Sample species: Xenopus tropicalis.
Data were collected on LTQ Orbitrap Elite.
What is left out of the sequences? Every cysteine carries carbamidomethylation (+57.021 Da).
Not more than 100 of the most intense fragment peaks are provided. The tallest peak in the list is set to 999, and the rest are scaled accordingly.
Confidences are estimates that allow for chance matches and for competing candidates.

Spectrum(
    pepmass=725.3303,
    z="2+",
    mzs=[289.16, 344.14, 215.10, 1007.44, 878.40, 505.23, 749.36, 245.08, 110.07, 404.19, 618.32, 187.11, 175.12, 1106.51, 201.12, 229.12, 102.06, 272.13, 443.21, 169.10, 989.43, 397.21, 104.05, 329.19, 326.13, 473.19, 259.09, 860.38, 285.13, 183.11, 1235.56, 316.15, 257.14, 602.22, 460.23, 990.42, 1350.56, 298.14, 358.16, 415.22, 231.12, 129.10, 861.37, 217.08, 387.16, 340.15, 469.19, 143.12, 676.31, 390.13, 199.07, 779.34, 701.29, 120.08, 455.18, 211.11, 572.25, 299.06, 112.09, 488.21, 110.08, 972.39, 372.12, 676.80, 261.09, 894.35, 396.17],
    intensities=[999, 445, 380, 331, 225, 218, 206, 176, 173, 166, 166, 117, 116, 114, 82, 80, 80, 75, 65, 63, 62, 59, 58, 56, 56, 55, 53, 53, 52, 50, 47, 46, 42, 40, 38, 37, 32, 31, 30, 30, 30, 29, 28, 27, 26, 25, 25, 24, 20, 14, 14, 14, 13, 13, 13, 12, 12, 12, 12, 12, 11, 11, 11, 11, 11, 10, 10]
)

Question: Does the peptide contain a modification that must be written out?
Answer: Yes, deamidation on N10.

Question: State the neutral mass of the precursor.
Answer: (m/z − 1.00728) × 2 = 1448.646 Da.

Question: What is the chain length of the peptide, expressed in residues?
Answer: 12 amino acid residues.

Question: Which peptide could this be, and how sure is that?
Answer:
- VDEVEEMLTN[+0.9840]NR - 0.98

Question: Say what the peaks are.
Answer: 102.06 immonium E, 104.05 immonium M, 112.09 immonium R-NH3, 175.12 y1+, 187.11 a2+, 199.07 int. TN[+0.9840]-H2O, 201.12 int. EV-CO, 211.11 int. EV-H2O, 215.10 b2+, 217.08 int. TN[+0.9840], 229.12 int. EV, 245.08 int. DE, 259.09 int. EE, 261.09 int. EM, 272.13 y2-NH3+, 289.16 y2+, 316.15 a3+, 326.13 b3-H2O+, 340.15 int. EVE-H2O, 344.14 b3+, 358.16 int. EVE, 372.12 int. EEM-H2O, 387.16 y3-NH3+, 390.13 int. EEM, 404.19 y3+, 415.22 a4+, 443.21 b4+, 473.19 int. DEVE, 488.21 y4-NH3+, 505.23 y4+, 572.25 b5+, 618.32 y5+, 701.29 b6+, 749.36 y6+, 860.38 y7-H2O+, 861.37 y7-NH3+, 878.40 y7+, 989.43 y8-H2O+, 990.42 y8-NH3+, 1007.44 y8+, 1106.51 y9+, 1235.56 y10+